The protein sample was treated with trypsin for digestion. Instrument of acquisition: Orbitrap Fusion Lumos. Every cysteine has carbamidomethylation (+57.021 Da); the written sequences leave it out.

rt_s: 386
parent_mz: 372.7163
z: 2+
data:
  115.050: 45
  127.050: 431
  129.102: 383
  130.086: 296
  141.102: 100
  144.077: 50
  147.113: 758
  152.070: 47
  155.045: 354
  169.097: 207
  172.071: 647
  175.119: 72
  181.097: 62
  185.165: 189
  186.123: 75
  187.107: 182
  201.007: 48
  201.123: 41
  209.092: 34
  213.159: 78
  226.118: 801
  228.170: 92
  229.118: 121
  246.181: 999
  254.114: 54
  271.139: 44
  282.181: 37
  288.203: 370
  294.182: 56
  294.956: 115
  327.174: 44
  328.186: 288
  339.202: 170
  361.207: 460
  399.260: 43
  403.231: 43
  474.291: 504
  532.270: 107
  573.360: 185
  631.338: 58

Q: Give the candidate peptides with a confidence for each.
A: GNVLDVK (high, 99%)

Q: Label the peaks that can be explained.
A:
y(1)-H2O 129.102
y(1)-NH3 130.086
a(2) 144.077
y(1) 147.113
b(2)-NH3 155.045
b(2) 172.071
int(VL-CO) 185.165
int(LD-CO) 201.123
int(VL) 213.159
y(2)-H2O 228.170
int(LD) 229.118
y(2) 246.181
b(3)-NH3 254.114
b(3) 271.139
int(VLD) 328.186
y(3) 361.207
y(4) 474.291
y(5) 573.360

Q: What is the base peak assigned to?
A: At m/z 246.181 the ion is y(2), which denotes the last 2 residues (VK), charge 1+.